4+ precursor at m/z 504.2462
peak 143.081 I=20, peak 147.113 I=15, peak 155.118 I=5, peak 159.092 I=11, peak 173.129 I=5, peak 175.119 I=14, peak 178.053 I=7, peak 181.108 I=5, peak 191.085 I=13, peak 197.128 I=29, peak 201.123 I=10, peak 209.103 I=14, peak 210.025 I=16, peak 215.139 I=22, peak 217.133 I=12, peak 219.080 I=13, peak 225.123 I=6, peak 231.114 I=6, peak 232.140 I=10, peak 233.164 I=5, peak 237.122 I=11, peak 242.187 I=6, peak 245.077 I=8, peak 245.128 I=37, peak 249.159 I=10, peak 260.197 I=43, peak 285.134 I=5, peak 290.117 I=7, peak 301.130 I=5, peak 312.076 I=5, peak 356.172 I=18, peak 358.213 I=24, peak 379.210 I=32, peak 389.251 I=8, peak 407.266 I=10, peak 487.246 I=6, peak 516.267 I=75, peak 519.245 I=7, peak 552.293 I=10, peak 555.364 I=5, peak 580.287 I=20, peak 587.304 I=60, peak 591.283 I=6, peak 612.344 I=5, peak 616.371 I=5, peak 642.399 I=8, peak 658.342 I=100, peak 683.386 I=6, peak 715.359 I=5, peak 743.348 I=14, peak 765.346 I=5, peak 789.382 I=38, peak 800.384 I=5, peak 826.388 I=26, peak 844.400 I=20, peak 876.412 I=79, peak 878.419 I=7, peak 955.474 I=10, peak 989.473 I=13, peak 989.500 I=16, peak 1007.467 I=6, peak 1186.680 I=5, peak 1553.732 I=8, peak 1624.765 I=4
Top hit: ELFAHYTYLSMAAHFGR (very high, 99%)
Precursor mass error: -0.5 ppm | Share of listed intensity explained: 62% | Bonds covered: 12 of 16 | Taxon: Nematostella vectensis | Measured neutral mass: 2012.956 Da | Stretches of unproven order: E1-L2, H5-Y8
Peak identities: y6 at 658.34; y8 at 876.41; y4 at 516.27; y5 at 587.30; y7 at 789.38; y3 at 379.21; a2 at 215.14; b7-H2O at 844.40; int. AA at 143.08; b5-H2O at 580.29; int. FAH at 356.17; y9 at 989.50; int. AH at 209.10; y1 at 175.12; b6-H2O at 743.35; int. SM at 219.08; int. SM-CO at 191.09; int. LS at 201.12; y2 at 232.14; y13 at 1553.73; int. SMA at 290.12; b2-H2O at 225.12; y15+++ at 591.28; b8-H2O at 1007.47; int. HY at 301.13; int. HF at 285.13; int. AH-CO at 181.11; int. LS-CO at 173.13; y14 at 1624.77

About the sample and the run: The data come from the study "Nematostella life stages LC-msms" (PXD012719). Sample source (organism): Nematostella vectensis. Protein digestion was performed with trypsin. Acquisition instrument: Q Exactive. Fragments with a clear isotope pattern were recalculated as singly charged ions.